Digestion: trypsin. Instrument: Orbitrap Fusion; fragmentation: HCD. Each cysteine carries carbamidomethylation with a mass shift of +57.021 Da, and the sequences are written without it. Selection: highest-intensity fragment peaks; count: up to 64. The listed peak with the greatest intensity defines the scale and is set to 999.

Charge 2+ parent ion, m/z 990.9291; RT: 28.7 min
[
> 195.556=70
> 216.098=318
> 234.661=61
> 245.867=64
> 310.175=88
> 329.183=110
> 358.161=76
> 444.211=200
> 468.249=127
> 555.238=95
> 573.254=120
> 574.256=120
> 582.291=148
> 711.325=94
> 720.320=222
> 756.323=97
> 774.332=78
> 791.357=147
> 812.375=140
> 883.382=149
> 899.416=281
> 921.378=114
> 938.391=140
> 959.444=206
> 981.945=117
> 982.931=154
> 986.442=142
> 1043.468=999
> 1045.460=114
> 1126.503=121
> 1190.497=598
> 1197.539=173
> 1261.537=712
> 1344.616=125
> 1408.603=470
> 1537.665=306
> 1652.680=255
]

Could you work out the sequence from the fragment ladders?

The precursor has m/z 990.9291 and charge 2+, which gives a neutral mass of 1979.844 Da.

The y ions, taken from the C-terminus, build up from water plus a proton (19.018):
y2 310.175: +291.157 = maybe K + Y; order not shown
y4 468.249: +158.074 = maybe A + S, or G + T; order not shown
y5 582.291: +114.042 = N
y6 711.325: +129.034 = E
y7 812.375: +101.050 = T
y8 899.416: +87.041 = S
y9 986.442: +87.026 = S
y10 1043.468: +57.026 = G
y11 1190.497: +147.029 = M(+15.99)
y12 1261.537: +71.040 = A
y13 1408.603: +147.066 = F
y14 1537.665: +129.062 = E
y15 1652.680: +115.015 = D
Beyond the last y ion, up to the whole peptide (MH+): 328.17 = residues left unassigned

b-ion series, N-terminus onward, starting at 1.007 (a proton):
b2 216.098: +215.091 = maybe N + T, or Q + S; order not shown
b3 329.183: +113.085 = L/I
b4 444.211: +115.028 = D
b5 573.254: +129.043 = E
b6 720.320: +147.066 = F
b7 791.357: +71.037 = A
b8 938.391: +147.034 = M(+15.99)

Putting the steps together: <gap 215.091>LDEFAM(ox)GSSTEN<gap 158.074><gap 291.157>. This is not a full sequence. L stands for leucine or isoleucine, which have the same mass.

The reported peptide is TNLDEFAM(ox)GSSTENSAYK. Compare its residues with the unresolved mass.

- TN: calculated 215.091, observed 215.091
- SA: calculated 158.069, observed 158.074
- YK: calculated 291.158, observed 291.157
Peptide mass: 1979.842 Da (calculated).

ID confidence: very high, 99%
Interpreted peaks:
mz,ion
216.098,b(2)
310.175,y(2)
329.183,b(3)
358.161,LDE internal
444.211,b(4)
468.249,y(4)
555.238,b(5)-18
573.254,b(5)
582.291,y(5)
711.325,y(6)
720.320,b(6)
774.332,b(7)-17
791.357,b(7)
812.375,y(7)
883.382,y(16)^2
899.416,y(8)
921.378,b(8)-17
938.391,b(8)
986.442,y(9)
1043.468,y(10)
1126.503,y(11)-64
1190.497,y(11)
1197.539,y(12)-64
1261.537,y(12)
1344.616,y(13)-64
1408.603,y(13)
1537.665,y(14)
1652.680,y(15)